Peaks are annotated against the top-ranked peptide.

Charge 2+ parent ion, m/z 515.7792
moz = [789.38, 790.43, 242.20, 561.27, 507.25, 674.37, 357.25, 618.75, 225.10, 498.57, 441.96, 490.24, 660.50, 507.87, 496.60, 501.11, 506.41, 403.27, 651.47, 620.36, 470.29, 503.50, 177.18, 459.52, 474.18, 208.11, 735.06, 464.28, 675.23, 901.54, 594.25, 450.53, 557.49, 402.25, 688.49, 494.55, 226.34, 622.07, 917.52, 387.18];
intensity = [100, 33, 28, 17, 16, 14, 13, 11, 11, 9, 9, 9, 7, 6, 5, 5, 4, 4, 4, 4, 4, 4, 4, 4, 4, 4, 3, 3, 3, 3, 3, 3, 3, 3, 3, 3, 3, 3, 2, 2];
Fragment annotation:
  387.18 y3 +YAK[Label:13C(6)]
  474.18 y4 +S
  561.27 y5 +S
  674.37 y6 +I
  789.38 y7 +D
  917.52 y8 +Q
  242.20 b2 +LQ
  357.25 b3 +D
  470.29 b4 +I
  225.10 b2-NH3
  675.23 y6 M+1
  790.43 y7 M+1
Putative peptide: LQDISSYAK[Label:13C(6)]
Confidence: very high
Alternatives: nothing close
PTMs: a heavy SILAC label on K9
Theoretical neutral mass: 1029.5438 Da
Precursor error: +0.0 ppm
Intensity explained: 62%
Source protein: Desmoplakin (Dsp, E9Q557)
Residues: 2776-2784
Neutral mass: 1029.544 Da

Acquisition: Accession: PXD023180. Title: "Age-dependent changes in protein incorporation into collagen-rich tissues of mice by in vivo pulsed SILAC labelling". Species sampled: Mus musculus. Recorded for this sample: treatment: pulsed SILAC heavy lysine diet. Proteins were cut into peptides with trypsin. Precursors were fragmented using CID. Fragments were measured at unit resolution, so match them within 0.5 m/z.